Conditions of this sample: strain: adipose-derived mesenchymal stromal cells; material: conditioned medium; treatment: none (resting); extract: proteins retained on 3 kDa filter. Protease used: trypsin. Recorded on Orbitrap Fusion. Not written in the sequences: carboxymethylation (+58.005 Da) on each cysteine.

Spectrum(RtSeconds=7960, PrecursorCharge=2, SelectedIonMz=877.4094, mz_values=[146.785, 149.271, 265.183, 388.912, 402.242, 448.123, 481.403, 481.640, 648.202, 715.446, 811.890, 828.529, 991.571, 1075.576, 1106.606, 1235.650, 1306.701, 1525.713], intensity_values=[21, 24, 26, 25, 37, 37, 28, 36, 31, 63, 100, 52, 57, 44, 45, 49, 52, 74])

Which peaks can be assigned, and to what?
{"402.242": "y3", "715.446": "y6", "828.529": "y7", "1106.606": "y9", "1235.650": "y10", "1525.713": "y12", "811.890": "y13^2", "648.202": "b5"}

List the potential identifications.
* MPCT[Formyl]EDYLSLILNR	90%